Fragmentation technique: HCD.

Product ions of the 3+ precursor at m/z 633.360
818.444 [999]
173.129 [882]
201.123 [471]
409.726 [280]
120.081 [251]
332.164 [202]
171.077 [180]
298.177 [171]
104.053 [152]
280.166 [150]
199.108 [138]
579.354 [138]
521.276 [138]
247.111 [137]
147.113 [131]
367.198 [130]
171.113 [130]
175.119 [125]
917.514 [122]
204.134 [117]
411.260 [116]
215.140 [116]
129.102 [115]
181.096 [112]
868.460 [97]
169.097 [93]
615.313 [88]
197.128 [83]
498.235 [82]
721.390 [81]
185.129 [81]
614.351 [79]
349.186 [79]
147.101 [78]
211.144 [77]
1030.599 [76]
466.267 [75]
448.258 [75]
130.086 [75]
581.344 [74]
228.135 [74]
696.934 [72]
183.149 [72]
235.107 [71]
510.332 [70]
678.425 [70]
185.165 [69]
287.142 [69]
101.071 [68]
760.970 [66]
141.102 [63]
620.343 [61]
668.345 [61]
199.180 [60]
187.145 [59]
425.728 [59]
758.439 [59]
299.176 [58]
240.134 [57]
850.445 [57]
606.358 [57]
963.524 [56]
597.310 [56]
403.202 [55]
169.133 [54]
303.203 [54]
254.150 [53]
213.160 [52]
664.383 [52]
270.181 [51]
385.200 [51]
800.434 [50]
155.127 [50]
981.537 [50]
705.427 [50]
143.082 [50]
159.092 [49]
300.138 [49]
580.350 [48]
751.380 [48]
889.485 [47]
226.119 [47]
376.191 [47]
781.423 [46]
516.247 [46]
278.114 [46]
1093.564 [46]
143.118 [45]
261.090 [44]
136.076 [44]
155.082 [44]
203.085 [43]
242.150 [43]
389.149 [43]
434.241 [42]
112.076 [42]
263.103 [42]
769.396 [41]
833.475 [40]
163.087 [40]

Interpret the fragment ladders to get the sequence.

The neutral mass is 1897.058 Da for the 3+ precursor at m/z 633.360.

The y series goes from the C-terminus, and its starting value is water plus a proton (19.018):
y1 147.113: +128.095 = K
y2 204.134: +57.021 = G
y3 303.203: +99.069 = V
y4 434.241: +131.038 = M
y5 521.276: +87.035 = S
y6 620.343: +99.067 = V
y7 721.390: +101.047 = T
y8 818.444: +97.054 = P
y9 917.514: +99.070 = V
y10 1030.599: +113.085 = L/I
Remaining mass between the last y ion and MH+: 867.47 = a gap, not read here

b ladder from the N-terminus, baseline proton = 1.007:
b2 201.123: +200.116 = a gap that could be L/I + S, or T + V
b3 332.164: +131.041 = M
b4 403.202: +71.038 = A
b? 668.345: +265.143 = a gap that could be H + K
b? 769.396: +101.051 = T
b? 868.460: +99.064 = V
b? 981.537: +113.077 = L/I

Sequence with mass gaps: [200.116]MA[265.143]TVLVPTVSMVGK. Each L may be isoleucine.

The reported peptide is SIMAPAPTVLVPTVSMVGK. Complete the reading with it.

The gap of 200.116 is SI, calculated 200.116.
The gap of 265.143 is PAP, calculated 265.143.
The peptide's calculated mass is 1897.042 Da.

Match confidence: 90%
Fragment ions: imm(M) at 104.053, y1-H2O at 129.102, y1-NH3 at 130.086, internal AP-CO at 141.102, y1 at 147.113, internal AP at 169.097, internal VP-CO at 169.133, internal PT-CO at 171.113, a2 at 173.129, internal PT-H2O at 181.096, internal VL-CO at 185.165, internal VP at 197.128, internal PT at 199.108, b2 at 201.123, internal MA at 203.085, y2 at 204.134, internal VL at 213.160, internal APA at 240.134, internal PTV-H2O at 280.166, internal PTV at 298.177, internal MAP at 300.138, y3 at 303.203, b3 at 332.164, internal PAPT at 367.198, b4 at 403.202, y8 2+ at 409.726, internal PTVL at 411.260, y4 at 434.241, internal PAPTV at 466.267, internal PTVLV at 510.332, internal PTVSM at 516.247, y5 at 521.276, internal PAPTVL at 579.354, internal PTVSMV at 615.313, y6 at 620.343, y13 2+ at 664.383, b7 at 668.345, y7 at 721.390, b8-H2O at 751.380, b8 at 769.396, y8-H2O at 800.434, y8 at 818.444, b9-H2O at 850.445, b9 at 868.460, y9 at 917.514, b10 at 981.537, y10 at 1030.599